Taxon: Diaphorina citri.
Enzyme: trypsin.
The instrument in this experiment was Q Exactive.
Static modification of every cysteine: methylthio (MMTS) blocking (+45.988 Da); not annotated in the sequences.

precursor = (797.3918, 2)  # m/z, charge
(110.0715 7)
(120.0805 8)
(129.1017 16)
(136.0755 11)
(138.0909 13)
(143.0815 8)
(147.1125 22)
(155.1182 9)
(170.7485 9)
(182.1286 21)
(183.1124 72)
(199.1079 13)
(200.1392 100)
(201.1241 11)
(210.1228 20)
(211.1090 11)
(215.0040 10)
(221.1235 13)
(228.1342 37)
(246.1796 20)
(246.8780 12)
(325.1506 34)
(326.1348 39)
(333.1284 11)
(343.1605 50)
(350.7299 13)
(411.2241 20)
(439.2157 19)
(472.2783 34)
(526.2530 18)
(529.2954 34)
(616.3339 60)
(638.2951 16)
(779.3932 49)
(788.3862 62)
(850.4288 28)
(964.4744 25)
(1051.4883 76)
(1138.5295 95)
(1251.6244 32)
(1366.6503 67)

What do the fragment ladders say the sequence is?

The precursor sits at m/z 797.3918 with charge 2+, so the neutral mass is 1592.769 Da.

Series: y; read from: C-terminus; start: water plus a proton (19.018):
y1 147.1125: +128.0947 = K
y2 246.1796: +99.0671 = V
y4 472.2783: +226.0987 = possibly E + P (order not shown)
y5 529.2954: +57.0171 = G
y6 616.3339: +87.0385 = S
y7 779.3932: +163.0593 = Y
y8 850.4288: +71.0356 = A
y9 964.4744: +114.0456 = N
y10 1051.4883: +87.0139 = S
y11 1138.5295: +87.0412 = S
y12 1251.6244: +113.0949 = L/I
y13 1366.6503: +115.0259 = D
Between the last y ion and the whole peptide (MH+): 227.13 = possibly A + R, or L/I + N, or Q + V (order not shown)

b-ion ladder, read starting at the N-terminus, from a single proton (1.007):
b2 228.1342: +227.1269 = possibly A + R, or L/I + N, or Q + V (order not shown)
b3 343.1605: +115.0263 = D

The steps fix <227.1269>DLSSNAYSG<226.0987>VK, where a mass stands for residues that they leave open. L stands for leucine or isoleucine, which have the same mass.

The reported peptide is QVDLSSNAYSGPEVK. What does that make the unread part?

QV weighs 227.127, for the gap of 227.1269.
PE weighs 226.095, for the gap of 226.0987.
Peptide mass: 1592.768 Da (calculated).

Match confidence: firm, 99%
Ions assigned:
y1-H2O	129.10
Y immonium	136.08
y1	147.11
internal LS-H2O	183.11
a2	200.14
internal LS	201.12
b2-H2O	210.12
b2-NH3	211.11
b2	228.13
y2	246.18
b3-H2O	325.15
b3-NH3	326.13
b3	343.16
b4-NH3	439.22
y4	472.28
y10(2+)	526.25
y5	529.30
y6	616.33
y7	779.39
parent-H2O(2+)	788.39
y8	850.43
y9	964.47
y10	1051.49
y11	1138.53
y12	1251.62
y13	1366.65